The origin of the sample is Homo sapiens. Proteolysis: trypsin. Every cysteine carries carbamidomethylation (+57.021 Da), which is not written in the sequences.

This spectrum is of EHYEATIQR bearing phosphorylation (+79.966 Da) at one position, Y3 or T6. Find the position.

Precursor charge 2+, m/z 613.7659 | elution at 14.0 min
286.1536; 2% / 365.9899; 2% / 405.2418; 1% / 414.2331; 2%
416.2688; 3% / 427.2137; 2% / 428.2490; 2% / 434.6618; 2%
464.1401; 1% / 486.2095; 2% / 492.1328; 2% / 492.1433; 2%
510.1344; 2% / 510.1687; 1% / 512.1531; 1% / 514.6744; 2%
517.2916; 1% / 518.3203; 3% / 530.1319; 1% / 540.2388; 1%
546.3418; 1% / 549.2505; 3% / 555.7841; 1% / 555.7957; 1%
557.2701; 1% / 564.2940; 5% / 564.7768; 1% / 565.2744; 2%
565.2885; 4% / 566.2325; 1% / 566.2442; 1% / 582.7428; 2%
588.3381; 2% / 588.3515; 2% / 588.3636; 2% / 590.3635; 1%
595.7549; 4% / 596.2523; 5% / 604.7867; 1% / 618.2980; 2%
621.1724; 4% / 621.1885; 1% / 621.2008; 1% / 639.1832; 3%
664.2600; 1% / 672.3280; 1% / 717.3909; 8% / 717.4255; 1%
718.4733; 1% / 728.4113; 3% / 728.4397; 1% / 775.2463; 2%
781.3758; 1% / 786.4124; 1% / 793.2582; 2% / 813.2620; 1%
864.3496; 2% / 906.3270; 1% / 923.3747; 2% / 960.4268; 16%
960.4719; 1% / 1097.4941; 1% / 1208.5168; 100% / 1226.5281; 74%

Site assignment: Y3 (EHY(ph)EATIQR). For y5 at 588.3515, b4 at 639.1832 and y6 at 717.3909, Y3 gives a match and placement on T6 gives none.

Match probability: 0.99
Interpreted peaks: y2-NH3 at 286.1536, y3 at 416.2688, b3-H2O at 492.1328, b3 at 510.1344, y8-H2O++ at 540.2388, y8++ at 549.2505, p-H3PO4++ at 564.7768, y5 at 588.3515, b4-H2O at 621.1724, b4 at 639.1832, y6 at 717.3909, b6-H2O at 793.2582, b7-H2O at 906.3270, y7 at 960.4268, y8 at 1097.4941, p at 1226.5281